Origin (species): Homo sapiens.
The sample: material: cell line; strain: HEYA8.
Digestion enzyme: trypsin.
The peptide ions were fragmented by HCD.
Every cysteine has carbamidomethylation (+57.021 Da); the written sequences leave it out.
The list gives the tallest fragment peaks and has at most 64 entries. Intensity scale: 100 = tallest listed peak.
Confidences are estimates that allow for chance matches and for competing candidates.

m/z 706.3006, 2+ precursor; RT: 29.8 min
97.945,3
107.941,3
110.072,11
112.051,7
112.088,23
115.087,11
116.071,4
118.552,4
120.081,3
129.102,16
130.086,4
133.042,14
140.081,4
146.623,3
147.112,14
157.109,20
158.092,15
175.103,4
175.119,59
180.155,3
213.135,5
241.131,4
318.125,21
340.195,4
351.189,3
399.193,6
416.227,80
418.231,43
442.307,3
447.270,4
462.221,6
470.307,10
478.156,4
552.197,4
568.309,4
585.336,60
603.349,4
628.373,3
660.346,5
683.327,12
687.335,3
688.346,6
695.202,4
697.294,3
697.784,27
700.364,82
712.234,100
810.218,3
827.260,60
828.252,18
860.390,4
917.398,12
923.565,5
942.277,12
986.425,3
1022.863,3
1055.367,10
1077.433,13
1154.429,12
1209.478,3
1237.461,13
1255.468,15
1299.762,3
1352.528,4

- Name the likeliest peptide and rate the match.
  RTVLDDCGCCR
How sure: near certain, 99%

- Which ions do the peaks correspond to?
  imm. R-NH3 at 112.088, imm. C(cam) at 133.042, y1-H2O at 157.109, y1-NH3 at 158.092, y1 at 175.119, b2-NH3 at 241.131, y2-NH3 at 318.125, b3-NH3 at 340.195, b4 at 470.307, y3-NH3 at 478.156, y4 at 552.197, b5-NH3 at 568.309, b5 at 585.336, b6-NH3 at 683.327, y5-NH3 at 695.202, parent-H2O++ at 697.294, parent-NH3++ at 697.784, b6 at 700.364, y5 at 712.234, y6-NH3 at 810.218, y6 at 827.260, b7 at 860.390, b8 at 917.398, y7 at 942.277, y8 at 1055.367, b9 at 1077.433, y9 at 1154.429, a10 at 1209.478, b10 at 1237.461, y10 at 1255.468

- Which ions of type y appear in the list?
  y1, y4, y5, y6, y7, y8, y9 and y10.